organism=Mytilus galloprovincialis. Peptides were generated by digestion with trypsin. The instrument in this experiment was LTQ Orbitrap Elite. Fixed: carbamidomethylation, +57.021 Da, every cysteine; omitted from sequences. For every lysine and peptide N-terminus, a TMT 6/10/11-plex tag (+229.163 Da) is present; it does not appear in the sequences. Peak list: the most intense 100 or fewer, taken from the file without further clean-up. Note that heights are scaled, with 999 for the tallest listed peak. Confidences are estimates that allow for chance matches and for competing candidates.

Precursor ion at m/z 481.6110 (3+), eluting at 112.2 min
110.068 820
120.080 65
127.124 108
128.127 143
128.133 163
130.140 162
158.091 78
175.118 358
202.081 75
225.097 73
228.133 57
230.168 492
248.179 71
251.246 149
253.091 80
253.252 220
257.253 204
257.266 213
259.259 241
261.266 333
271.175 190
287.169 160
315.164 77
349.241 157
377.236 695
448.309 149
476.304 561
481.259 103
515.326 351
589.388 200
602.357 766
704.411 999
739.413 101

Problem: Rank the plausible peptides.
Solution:
1. FVLDHSGGILR (prob. 99%)

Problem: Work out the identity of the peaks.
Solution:
110.07,imm. H
120.08,imm. F
127.12,tag reporter
128.13,tag reporter
128.13,tag reporter
130.14,tag reporter
158.09,y1-NH3
175.12,y1
202.08,int SGG
225.10,int HS
228.13,int GGI
230.17,intact tag
253.09,int DH
271.18,y2-NH3
315.16,int SGGI
349.24,a1
377.24,b1
448.31,a2
476.30,b2
515.33,y5
589.39,b3
602.36,y6
704.41,b4
739.41,y7

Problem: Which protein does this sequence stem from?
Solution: Sarcosine oxidase / L-pipecolate oxidase (MGAL_10B024385, A0A8B6DNJ9), residues 161 to 171.